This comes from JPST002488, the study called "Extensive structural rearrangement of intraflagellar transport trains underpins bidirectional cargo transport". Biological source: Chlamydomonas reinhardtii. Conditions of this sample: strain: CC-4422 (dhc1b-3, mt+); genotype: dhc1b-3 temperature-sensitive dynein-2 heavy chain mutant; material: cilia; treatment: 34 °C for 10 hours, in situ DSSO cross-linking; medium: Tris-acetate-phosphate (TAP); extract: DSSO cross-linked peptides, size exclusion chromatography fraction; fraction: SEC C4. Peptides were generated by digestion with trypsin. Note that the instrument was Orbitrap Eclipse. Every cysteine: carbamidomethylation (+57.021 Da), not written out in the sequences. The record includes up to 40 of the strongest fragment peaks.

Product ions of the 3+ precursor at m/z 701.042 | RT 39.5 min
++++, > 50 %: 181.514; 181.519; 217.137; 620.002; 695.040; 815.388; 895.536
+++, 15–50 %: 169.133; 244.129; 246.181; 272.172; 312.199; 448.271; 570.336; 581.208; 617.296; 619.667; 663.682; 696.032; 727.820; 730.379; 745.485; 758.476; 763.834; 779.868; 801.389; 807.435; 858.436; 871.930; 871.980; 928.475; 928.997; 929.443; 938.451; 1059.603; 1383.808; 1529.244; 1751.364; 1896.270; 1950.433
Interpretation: LMDKEIQNAYHTNALLVK
Chance of being right: 0.99
Mods: none
Chemical formula: C93H153N25O28S
Backbone bonds with an ion: 11 of 17
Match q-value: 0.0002
Precursor neutral mass: 2100.104 Da
Stretches of unproven order: L1-M2, D3-K4, N8-Y10, T12-N13, V17-K18
Annotated peaks: a2 = 217.14, internal DK = 244.13, y2 = 246.18, y8^2+ = 448.27, b5 = 617.30, y16^3+ = 619.67, y16^3+ isotope = 620.00, precursor-H2O^3+ = 695.04, b6 = 730.38, y7 = 758.48, b13^2+ = 779.87, y14^2+ = 807.44, b14^2+ = 815.39, b7 = 858.44, b15^2+ = 871.93, y8 = 895.54, b16^2+ = 928.48, y16^2+ = 929.00